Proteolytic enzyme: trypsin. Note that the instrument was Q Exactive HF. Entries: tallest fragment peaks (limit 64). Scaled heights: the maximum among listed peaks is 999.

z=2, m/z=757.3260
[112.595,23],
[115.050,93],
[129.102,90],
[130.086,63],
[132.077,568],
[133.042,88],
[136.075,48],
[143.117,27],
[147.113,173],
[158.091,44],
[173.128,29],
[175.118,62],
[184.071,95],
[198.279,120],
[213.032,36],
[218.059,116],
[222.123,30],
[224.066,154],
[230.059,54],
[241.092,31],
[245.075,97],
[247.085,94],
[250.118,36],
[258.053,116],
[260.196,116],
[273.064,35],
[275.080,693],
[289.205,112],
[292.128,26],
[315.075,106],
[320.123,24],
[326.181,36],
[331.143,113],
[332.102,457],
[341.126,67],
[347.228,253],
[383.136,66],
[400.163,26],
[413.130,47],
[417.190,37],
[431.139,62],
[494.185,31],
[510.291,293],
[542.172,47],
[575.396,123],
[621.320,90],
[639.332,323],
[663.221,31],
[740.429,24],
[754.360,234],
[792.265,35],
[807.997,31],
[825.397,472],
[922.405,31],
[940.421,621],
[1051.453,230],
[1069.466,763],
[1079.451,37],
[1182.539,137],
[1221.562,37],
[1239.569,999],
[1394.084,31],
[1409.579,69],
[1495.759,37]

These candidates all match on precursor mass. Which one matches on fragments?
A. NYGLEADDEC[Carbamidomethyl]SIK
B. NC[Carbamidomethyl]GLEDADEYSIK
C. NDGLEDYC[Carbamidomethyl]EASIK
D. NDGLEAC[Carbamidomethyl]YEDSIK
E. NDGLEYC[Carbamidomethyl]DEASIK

(B)

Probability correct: 99%
Fragment matches:
m/z 1239.569: y11
m/z 1069.466: y9
m/z 275.080: b2
m/z 940.421: y8
m/z 825.397: y7
m/z 332.102: b3
m/z 639.332: y5
m/z 510.291: y4
m/z 347.228: y3
m/z 754.360: y6
m/z 1051.453: y9-H2O
m/z 147.113: y1
m/z 1182.539: y10
m/z 260.196: y2
m/z 258.053: b2-NH3
m/z 218.059: int C[Carbamidomethyl]G
m/z 331.143: int C[Carbamidomethyl]GL
m/z 315.075: b3-NH3
m/z 245.075: int ED
m/z 247.085: a2
m/z 129.102: y1-H2O
m/z 621.320: y5-H2O
m/z 133.042: C(cam) immonium
m/z 130.086: y1-NH3
m/z 431.139: int EDAD
m/z 136.075: Y immonium
m/z 1221.562: y11-H2O
m/z 922.405: y8-H2O